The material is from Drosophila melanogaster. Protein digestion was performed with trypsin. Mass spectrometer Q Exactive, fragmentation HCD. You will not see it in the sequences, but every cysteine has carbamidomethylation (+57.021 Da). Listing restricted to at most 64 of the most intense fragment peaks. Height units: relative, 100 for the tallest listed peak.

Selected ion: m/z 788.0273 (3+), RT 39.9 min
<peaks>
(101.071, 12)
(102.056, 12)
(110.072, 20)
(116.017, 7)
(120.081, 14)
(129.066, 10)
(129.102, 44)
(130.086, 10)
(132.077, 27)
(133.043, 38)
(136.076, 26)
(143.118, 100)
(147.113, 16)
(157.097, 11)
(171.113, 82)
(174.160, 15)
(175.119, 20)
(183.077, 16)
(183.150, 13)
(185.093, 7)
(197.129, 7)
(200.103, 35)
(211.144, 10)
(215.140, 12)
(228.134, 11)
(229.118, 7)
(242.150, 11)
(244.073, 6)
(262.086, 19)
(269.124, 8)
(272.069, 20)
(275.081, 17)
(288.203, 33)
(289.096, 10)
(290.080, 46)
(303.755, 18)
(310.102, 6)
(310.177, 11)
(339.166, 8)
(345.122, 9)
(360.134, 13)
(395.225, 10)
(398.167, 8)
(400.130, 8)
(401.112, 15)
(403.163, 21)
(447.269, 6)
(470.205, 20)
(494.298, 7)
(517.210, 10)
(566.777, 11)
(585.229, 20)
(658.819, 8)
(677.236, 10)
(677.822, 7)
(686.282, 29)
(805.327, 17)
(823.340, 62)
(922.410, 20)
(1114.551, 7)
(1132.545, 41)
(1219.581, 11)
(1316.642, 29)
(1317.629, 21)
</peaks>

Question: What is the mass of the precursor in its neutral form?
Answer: 2361.060 Da, i.e. (m/z − 1.00728) × 3.

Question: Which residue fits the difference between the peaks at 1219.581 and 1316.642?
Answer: Peak-to-peak difference 97.061; matches proline (P), residue mass 97.053.

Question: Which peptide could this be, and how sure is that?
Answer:
* AVAQCEINCPSPLVHTDCYK (confident)

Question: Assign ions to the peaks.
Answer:
147.113: y1 +K
310.177: y2 +Y
470.205: y3 +C
585.229: y4 +D
686.282: y5 +T
823.340: y6 +H
922.410: y7 +V
1132.545: y9 +PL
566.777: y9^2
1219.581: y10 +S
1316.642: y11 +P
658.819: y11^2
171.113: b2 +AV
242.150: b3 +A
129.102: y1-18
130.086: y1-17
805.327: y6-18
143.118: a2
157.097: internal PS-28
183.150: internal PL-28
185.093: internal PS
200.103: internal AQ
211.144: internal PL
228.134: internal IN
262.086: internal CE-28
272.069: internal CE-18
275.081: internal NC
289.096: internal QC
290.080: internal CE
345.122: internal CPS
360.134: internal AQC
403.163: internal CEI
447.269: internal PLVH
494.298: internal PSPLV
517.210: internal CEIN
101.071: Q immonium
102.056: E immonium
110.072: H immonium
133.043: C(cam) immonium
136.076: Y immonium

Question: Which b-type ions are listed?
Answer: b2 and b3.

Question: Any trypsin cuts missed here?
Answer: No, none.

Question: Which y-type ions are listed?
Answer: y1, y2, y3, y4, y5, y6, y7, y9, y10 and y11.

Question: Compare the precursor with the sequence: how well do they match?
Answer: Calculated m/z: 788.0257; error: +2.1 ppm.